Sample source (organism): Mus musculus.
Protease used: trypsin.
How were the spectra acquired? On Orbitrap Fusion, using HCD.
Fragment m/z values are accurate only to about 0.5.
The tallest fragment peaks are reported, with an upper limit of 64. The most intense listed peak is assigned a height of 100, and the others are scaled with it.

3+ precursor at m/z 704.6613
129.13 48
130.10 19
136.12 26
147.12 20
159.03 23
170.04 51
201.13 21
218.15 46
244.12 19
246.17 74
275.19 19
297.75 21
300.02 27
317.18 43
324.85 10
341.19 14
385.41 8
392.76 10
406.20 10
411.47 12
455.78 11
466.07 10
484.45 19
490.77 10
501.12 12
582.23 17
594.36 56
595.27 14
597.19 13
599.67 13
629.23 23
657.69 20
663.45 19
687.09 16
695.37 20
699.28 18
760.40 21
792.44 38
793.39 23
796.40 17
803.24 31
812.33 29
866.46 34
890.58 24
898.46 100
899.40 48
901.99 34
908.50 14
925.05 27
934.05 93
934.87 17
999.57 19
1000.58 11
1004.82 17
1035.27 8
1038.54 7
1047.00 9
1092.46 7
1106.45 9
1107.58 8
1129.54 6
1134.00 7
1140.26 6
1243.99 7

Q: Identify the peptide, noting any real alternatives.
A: NMAPDLRQDFNM[Oxidation]MEQKK
How sure: probable
Runners-up: NMAPDLRQDFNMM[Oxidation]EQKK [unlikely]
The fragments leave the site open.

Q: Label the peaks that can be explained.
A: 147.12 y1 +K | 275.19 y2 +K | 663.45 y5 +MEQ | 657.69 y10²⁺ | 792.44 y12²⁺ +LR | 898.46 y14²⁺ +PD | 599.67 y14³⁺ | 934.05 y15²⁺ +A | 999.57 y16²⁺ +M | 246.17 b2 +NM | 317.18 b3 +A | 129.13 y1-H2O | 925.05 y15-H2O²⁺ | 300.02 b3-NH3 | 908.50 b8-H2O | 218.15 a2

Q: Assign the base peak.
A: m/z 898.46 is labelled y14²⁺, which refers to the last 14 residues (PDLRQDFNMMEQKK), charge 2+.

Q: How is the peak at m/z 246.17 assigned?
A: For m/z 246.17, the assignment is b2: the first 2 residues (NM), charge 1+.

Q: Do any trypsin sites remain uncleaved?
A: Total missed: 2 (after R7 and K16).

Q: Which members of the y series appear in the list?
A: y1, y2, y5, y10, y12, y14, y15 and y16.